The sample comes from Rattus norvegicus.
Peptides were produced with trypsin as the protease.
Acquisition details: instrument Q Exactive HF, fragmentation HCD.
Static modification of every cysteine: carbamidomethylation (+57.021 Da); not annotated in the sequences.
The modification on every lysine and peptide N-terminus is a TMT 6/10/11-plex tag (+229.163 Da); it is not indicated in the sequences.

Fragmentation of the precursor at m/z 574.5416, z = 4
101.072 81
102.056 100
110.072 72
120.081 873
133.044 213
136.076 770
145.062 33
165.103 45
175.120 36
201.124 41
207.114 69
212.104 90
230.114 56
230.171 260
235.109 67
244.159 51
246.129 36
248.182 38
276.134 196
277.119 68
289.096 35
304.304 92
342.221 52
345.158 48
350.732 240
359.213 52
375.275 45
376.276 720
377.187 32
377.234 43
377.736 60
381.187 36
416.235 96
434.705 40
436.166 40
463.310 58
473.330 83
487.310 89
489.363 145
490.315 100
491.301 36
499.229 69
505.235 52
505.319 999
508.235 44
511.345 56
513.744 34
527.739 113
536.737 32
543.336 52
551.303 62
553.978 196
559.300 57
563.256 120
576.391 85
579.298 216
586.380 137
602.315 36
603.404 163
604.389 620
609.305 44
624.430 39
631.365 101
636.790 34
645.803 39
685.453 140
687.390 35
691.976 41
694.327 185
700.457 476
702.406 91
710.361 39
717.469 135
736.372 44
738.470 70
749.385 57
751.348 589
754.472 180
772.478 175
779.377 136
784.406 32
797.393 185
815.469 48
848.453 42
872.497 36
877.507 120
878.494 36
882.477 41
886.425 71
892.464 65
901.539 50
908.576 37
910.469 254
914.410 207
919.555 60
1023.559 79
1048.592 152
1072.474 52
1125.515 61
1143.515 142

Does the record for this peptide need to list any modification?
Modified: yes (deamidation on N4).

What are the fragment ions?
{"y2": 505.319, "imm. F": 120.081, "imm. Y": 136.076, "y1": 376.276, "y3": 604.389, "b5": 751.348, "tag ion": 230.171, "b3": 579.298, "imm. C(cam)": 133.044, "b6": 914.410, "int FQ": 276.134, "b4": 694.327, "b9": 1143.515, "y3-H2O": 586.380, "y4": 717.469, "y5": 877.507, "imm. E": 102.056, "b2": 416.235, "int TGA-H2O": 212.104, "y2-H2O": 487.310, "imm. Q": 101.072, "a3": 551.303, "b9-H2O": 1125.515, "int TGA": 230.114, "b8": 1072.474, "b1": 359.213, "y2-H2O^2": 244.159, "int FQC": 436.166, "int QC": 289.096}

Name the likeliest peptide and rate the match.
{"EGYN[+0.9840]GYTGAFQCLVEK": "99%"}

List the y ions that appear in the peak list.
y1, y2, y3, y4 and y5.

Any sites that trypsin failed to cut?
None.

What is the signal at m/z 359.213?
The peak at m/z 359.213 belongs to b1, i.e. the first residue (E), charge 1+.

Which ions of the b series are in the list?
b1, b2, b3, b4, b5, b6, b8 and b9.